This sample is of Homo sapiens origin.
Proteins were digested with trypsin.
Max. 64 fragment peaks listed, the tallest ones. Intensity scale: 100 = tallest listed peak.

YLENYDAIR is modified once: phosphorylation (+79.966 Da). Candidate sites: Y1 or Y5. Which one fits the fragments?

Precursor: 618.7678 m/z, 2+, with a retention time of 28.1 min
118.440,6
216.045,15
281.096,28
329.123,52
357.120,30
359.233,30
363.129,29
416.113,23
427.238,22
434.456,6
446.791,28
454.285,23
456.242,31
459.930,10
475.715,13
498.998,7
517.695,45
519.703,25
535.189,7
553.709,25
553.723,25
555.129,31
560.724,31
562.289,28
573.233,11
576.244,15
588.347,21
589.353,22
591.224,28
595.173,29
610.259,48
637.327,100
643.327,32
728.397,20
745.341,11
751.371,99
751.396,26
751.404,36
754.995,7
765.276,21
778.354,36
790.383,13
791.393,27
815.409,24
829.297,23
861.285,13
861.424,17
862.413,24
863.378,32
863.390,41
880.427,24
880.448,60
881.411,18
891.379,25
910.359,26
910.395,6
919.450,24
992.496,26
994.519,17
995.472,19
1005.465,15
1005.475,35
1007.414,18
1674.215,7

Checked against b2 at 357.120, y5 at 637.327 and y6 at 751.371: Y1 fits, no fit for Y5. The modified residue is Y1: Y[Phospho]LENYDAIR.

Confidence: 99%
Fragment matches: {"329.123": "a2", "357.120": "b2", "610.259": "parent-NH3^2+", "637.327": "y5", "751.371": "y6", "863.390": "y7-NH3"}